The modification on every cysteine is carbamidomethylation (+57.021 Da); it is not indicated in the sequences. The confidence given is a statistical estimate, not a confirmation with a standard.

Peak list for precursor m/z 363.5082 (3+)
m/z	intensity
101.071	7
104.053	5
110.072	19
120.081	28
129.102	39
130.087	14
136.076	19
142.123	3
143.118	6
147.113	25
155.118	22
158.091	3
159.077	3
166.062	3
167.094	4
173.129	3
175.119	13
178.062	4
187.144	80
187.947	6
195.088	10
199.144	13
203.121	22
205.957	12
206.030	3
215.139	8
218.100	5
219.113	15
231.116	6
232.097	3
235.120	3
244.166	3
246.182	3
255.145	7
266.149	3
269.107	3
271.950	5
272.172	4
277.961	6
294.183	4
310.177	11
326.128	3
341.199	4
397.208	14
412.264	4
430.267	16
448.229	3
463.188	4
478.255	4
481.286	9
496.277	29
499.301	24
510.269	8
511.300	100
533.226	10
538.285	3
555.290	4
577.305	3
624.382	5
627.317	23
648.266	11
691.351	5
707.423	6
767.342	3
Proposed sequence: GHMHANFFK (99%)
Formula: C50H69N15O11S | Precursor mass error: +0.6 ppm | Explained intensity: 23% | Cleavages seen: 7 of 8 | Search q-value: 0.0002 | Protein's organism: Mus musculus | Precursor neutral mass: 1087.503 Da
Peaks accounted for: 104.05 imm. M, 110.07 imm. H, 120.08 imm. F, 129.10 y1-18, 130.09 y1-17, 147.11 y1, 167.09 a2, 195.09 b2, 232.10 b4^2+, 294.18 y2, 326.13 b3, 463.19 b4, 555.29 y4, 648.27 b6

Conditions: Organism: Mus musculus. Conditions of this sample: material: testis; genotype: wild type; treatment: anti-DNALI1 immunoprecipitation; extract: anti-DNALI1 immunoprecipitate; method: Orbitrap Fusion HCD DDA. Protease for the digest: trypsin. Peaks come from MaxQuant's processed lists, in which most multiply charged fragments are given as 1+.